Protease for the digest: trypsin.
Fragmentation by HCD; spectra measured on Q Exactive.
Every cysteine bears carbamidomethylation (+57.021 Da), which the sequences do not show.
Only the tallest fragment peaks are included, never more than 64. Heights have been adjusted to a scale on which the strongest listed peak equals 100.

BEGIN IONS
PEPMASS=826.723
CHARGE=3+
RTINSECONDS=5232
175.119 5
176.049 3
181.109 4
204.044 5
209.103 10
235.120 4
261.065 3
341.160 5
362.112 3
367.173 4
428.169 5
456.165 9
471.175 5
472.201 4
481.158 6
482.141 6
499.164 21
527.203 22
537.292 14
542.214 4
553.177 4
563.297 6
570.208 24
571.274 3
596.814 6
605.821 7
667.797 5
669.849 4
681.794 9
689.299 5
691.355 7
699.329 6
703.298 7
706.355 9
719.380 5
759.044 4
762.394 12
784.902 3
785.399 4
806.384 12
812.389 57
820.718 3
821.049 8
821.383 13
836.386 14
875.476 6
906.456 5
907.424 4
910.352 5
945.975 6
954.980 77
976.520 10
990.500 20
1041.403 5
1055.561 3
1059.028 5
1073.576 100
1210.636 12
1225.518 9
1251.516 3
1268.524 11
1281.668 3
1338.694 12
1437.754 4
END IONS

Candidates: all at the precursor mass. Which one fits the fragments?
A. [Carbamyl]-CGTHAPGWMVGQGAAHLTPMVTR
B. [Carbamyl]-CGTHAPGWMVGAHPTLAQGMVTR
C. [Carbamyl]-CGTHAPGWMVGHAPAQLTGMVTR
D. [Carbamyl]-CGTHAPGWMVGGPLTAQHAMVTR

It is B, [Carbamyl]-CGTHAPGWMVGAHPTLAQGMVTR. Matching b and y ions: 18 for A, 27 for B, 23 for C and 18 for D.

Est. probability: 0.90
Peak labels: [(175.119, "y1"), (176.049, "a1"), (181.109, "internal HA-CO"), (204.044, "b1"), (209.103, "internal HA"), (235.120, "internal HP"), (261.065, "b2"), (341.160, "internal PGW"), (362.112, "b3"), (367.173, "internal GTHA"), (472.201, "internal PGWM"), (481.158, "b4-H2O"), (537.292, "y10^2"), (542.214, "a5"), (563.297, "y5"), (570.208, "b5"), (596.814, "y11-H2O^2"), (605.821, "y11^2"), (669.849, "y13^2"), (691.355, "y6"), (703.298, "b13^2"), (706.355, "y20^3"), (719.380, "y14^2"), (759.044, "y22^3"), (762.394, "y7"), (784.902, "y15^2"), (785.399, "y15^2 isotope"), (820.718, "precursor-H2O^3"), (821.049, "precursor-NH3^3"), (821.383, "precursor-NH3^3 isotope"), (875.476, "y8"), (906.456, "y17^2"), (945.975, "y18-H2O^2"), (954.980, "y18^2"), (976.520, "y9"), (990.500, "y19^2"), (1041.403, "b9"), (1055.561, "y10-H2O"), (1059.028, "y20^2"), (1073.576, "y10"), (1210.636, "y11"), (1268.524, "b12"), (1281.668, "y12"), (1338.694, "y13"), (1437.754, "y14")]